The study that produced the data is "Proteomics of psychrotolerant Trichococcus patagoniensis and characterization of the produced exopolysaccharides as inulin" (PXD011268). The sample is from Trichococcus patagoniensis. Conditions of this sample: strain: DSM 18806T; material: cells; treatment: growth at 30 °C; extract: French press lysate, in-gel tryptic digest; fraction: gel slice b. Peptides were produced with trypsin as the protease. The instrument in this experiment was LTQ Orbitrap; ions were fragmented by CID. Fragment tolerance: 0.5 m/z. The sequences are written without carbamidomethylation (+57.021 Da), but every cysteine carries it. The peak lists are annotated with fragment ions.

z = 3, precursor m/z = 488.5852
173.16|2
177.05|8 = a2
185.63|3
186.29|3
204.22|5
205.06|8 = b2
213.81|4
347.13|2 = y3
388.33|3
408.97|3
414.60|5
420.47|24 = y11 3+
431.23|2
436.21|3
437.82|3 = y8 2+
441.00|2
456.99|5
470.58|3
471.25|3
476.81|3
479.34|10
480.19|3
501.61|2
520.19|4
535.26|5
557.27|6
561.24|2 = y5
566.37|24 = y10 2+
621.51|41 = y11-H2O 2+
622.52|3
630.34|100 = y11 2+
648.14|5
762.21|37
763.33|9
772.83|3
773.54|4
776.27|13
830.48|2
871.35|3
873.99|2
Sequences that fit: {"GFQEKPSETLAEK": "99%"}
Molecular formula: C64H102N16O23 | Monoisotopic mass: 1462.7304 Da | Explained intensity: 57% | Cleavages seen: 5 of 12 | Protein match: Mannose-1-phosphate guanylyltransferase (C8U37_10250, A0A2T5IQ47) | Protein positions: 170-182 | Taxon: Trichococcus patagoniensis | Order not fixed by the main ion series: G1-F2, E4-K5, P6-E8, T9-L10, A11-K13